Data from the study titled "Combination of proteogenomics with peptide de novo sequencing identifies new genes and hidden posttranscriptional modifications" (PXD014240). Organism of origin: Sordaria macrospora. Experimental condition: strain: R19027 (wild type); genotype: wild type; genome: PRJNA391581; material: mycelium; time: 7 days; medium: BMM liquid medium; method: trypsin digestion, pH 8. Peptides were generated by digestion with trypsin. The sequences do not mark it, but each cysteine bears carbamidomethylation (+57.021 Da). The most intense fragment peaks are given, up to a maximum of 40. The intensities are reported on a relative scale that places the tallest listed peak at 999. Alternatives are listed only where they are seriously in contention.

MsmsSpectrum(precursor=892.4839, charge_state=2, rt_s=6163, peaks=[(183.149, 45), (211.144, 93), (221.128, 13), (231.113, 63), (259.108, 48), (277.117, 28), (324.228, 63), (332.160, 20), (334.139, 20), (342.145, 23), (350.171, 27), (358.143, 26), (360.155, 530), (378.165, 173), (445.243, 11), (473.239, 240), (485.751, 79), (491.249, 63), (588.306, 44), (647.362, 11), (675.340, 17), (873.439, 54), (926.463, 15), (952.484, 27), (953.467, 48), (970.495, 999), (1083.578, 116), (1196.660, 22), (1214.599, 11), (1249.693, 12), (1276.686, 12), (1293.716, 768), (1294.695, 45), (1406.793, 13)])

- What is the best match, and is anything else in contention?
  [Acetyl]-SFTLPILPPTSPTSQR (prob. 99%)

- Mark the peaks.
  970.495 [y9] | 1293.716 [b12] | 360.155 [b3-H2O] | 473.239 [b4-H2O] | 378.165 [b3] | 1083.578 [y10] | 211.144 [int(LP)] | 485.751 [y9++] | 491.249 [b4] | 324.228 [int(LPI)] | 873.439 [y8] | 953.467 [y9-NH3] | 259.108 [b2-H2O] | 183.149 [int(LP-CO)] | 588.306 [b5] | 277.117 [b2] | 350.171 [a3] | 952.484 [y9-H2O] | 1196.660 [b11] | 675.340 [y6] | 1406.793 [y13] | 1276.686 [y12-NH3] | 647.362 [y12++]

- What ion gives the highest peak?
  The ion y9 gives the peak at m/z 970.495; it corresponds to the last 9 residues (PPTSPTSQR), charge 1+.

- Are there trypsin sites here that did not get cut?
  No missed cleavages.